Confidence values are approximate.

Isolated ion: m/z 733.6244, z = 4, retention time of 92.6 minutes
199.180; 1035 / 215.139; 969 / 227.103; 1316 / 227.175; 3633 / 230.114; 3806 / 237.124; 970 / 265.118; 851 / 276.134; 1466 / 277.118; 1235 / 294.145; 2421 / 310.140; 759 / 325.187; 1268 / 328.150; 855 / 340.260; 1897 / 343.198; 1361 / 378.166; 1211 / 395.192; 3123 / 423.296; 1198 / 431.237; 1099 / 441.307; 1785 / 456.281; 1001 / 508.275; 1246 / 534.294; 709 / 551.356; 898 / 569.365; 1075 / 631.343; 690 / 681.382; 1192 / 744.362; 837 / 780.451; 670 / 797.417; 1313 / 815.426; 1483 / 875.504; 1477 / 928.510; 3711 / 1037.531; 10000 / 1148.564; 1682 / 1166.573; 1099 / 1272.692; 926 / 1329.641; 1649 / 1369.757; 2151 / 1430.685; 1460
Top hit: KIYEPPSLPETFVTYEPC[Carbamidomethyl]VHLHFK (prob. 0.90)
Modified residues: carbamidomethylation on C18
Molecular formula: C139H203N31O37S
Theoretical neutral mass: 2930.4677 Da
Share of listed intensity explained: 45%
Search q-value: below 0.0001
Source protein: Uncharacterized protein (g.23425, A0A1B6G8Q9)
Residues: 48-71
Stretches of unproven order: K1-E4, P6-S7, P9-V13, P17-C18, H20-L21, H22-K24
Peak identities: 310.14 int. PET-18 | 328.15 int. PET | 378.17 int. ETF | 431.24 y3 | 534.29 b4 | 631.34 b5 | 681.38 y5 | 744.36 int. PC[Carbamidomethyl]VHLH | 780.45 y6 | 797.42 b7-18 | 815.43 b7 | 928.51 b8 | 1037.53 y8 | 1148.56 y9-18 | 1166.57 y9 | 1329.64 y10 | 1430.69 y11

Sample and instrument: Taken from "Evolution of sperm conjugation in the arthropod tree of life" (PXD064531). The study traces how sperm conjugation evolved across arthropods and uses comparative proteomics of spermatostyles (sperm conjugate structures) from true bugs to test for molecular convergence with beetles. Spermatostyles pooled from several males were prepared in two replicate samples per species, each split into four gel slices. Recorded for this sample: organism: Cuerna striata; material: spermatostyles (pooled from several males); extract: SDS-PAGE gel slice, in-gel tryptic digest; fraction: gel slice 2. Digestion of the proteins employed trypsin. Instrument used: Orbitrap Fusion Lumos.